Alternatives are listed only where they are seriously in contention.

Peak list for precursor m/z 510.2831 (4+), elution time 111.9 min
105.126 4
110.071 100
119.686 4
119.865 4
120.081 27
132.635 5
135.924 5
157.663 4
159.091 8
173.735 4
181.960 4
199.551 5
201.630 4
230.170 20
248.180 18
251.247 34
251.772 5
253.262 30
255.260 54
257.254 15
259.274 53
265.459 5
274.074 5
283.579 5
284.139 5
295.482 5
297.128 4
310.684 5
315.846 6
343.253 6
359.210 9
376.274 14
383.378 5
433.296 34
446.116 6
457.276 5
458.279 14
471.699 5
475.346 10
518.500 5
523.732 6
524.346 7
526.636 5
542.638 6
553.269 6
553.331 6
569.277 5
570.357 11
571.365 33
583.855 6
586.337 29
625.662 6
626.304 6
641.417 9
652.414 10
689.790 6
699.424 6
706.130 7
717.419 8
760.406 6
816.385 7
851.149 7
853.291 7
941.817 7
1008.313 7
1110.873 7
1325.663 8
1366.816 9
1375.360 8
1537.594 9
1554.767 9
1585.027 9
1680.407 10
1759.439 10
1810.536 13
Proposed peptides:
#1 (tmt)-EVQLHAMPWFHGK(tmt) [99%]
Modified residues: a TMT 6/10/11-plex tag on the N-terminus and a TMT 6/10/11-plex tag on K13; Elemental formula: C90[13C]8H146N22[15N]2O21S; Explained intensity: 33%; Bonds covered: 8 of 12; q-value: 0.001; Source protein: Tyrosine-protein kinase (MGAL_10B051733, A0A8B6C3T8); Species: Mytilus galloprovincialis; Observed mass: 2037.103 Da; Order not fixed by the main ion series: H5-W9
Peak annotations: y_1 376.274, y_2 433.296, y_3 570.357, y_4 717.419, b_1 359.210, b_2 458.279, b_3 586.337, b_4 699.424, y_3-NH3 553.331, imm. H 110.071, imm. F 120.081, imm. W 159.091, cleaved tag 230.170

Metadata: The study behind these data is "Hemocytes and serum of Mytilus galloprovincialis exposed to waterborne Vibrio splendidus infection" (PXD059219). Derived from Mytilus galloprovincialis. Conditions of this sample: run type: fraction series; material: hemocytes; tmt mix: 5 control and 5 Vibrio splendidus infected pools; fraction: high pH fraction 8. Protein digestion was performed with trypsin. Instrument = LTQ Orbitrap Elite.